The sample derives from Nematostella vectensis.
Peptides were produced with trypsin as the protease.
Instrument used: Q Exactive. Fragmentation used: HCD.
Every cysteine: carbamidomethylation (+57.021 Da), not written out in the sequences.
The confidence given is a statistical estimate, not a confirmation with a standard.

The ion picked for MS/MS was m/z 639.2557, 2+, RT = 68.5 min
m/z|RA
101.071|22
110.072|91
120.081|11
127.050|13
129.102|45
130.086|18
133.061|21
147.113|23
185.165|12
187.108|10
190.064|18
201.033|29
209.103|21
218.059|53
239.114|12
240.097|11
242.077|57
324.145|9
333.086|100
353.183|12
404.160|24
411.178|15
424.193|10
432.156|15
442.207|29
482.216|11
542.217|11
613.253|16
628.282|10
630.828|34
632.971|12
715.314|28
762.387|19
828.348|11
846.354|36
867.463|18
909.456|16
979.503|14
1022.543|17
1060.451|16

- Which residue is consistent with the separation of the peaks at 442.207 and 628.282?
  It works out to 186.075, which fits tryptophan (W) (residue mass 186.079).

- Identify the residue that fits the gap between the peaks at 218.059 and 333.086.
  The spacing of 115.027 matches aspartate (D), whose residue mass is 115.027.

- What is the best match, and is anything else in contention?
  GCDVMSWHATN
Reliability: near certain

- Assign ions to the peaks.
  133.06 -> y1+; 442.21 -> y4+; 628.28 -> y5+; 715.31 -> y6+; 846.35 -> y7+; 1060.45 -> y9+; 218.06 -> b2+; 333.09 -> b3+; 432.16 -> b4+; 424.19 -> y4-H2O+; 828.35 -> y7-H2O+; 190.06 -> a2+; 404.16 -> a4+; 209.10 -> internal-HA; 324.15 -> internal-WH; 411.18 -> internal-SWH; 482.22 -> internal-SWHA; 542.22 -> internal-MSWH; 110.07 -> H immonium

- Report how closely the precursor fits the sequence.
  Computed m/z 639.2555, giving +0.3 ppm error.

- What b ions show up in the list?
  b2, b3 and b4.

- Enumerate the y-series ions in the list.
  y1, y4, y5, y6, y7 and y9.